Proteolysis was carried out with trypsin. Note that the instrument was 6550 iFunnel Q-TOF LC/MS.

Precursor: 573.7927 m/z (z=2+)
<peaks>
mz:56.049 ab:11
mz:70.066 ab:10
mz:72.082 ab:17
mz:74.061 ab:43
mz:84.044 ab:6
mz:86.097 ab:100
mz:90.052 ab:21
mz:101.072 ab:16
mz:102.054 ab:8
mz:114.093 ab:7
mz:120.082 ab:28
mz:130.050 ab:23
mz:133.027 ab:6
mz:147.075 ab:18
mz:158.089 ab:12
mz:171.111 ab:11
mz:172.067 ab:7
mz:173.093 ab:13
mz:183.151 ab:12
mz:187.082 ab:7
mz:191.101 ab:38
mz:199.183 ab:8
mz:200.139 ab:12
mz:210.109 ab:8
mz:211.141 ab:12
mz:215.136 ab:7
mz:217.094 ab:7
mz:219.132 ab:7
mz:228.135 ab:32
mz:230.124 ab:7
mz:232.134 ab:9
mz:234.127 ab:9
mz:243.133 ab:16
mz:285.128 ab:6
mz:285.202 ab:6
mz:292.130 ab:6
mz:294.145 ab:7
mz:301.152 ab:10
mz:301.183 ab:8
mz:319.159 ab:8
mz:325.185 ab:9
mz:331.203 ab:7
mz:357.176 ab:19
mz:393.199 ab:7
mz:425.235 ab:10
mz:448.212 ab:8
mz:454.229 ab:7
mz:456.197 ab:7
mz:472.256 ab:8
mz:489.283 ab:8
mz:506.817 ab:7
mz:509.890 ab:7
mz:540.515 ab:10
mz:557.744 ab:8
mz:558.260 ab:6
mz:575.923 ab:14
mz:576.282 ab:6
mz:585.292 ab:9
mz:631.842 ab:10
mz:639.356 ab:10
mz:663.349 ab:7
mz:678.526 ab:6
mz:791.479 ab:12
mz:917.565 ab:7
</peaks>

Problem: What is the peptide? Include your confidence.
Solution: GGLEPINFQTA 99%

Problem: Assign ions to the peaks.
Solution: y2+ = 191.10, y3+ = 319.16, b3+ = 228.14, b4+ = 357.18, b5+ = 454.23, y2-H2O+ = 173.09, y3-H2O+ = 301.15, y4-H2O+ = 448.21, b7-H2O+ = 663.35, a3+ = 200.14, internal PIN = 325.19, internal PINF = 472.26, Imm-P = 70.07, Imm-E-H2O = 84.04, Imm-L/I = 86.10, Imm-Q = 101.07, Imm-E = 102.05, Imm-F = 120.08

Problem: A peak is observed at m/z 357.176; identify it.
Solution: m/z 357.176 corresponds to b4+, i.e. the first 4 residues (GGLE), charge 1+.

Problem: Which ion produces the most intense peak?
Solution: For m/z 86.097, the assignment is Imm-L/I: the immonium ion of leucine or isoleucine.

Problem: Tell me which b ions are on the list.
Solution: b3, b4 and b5.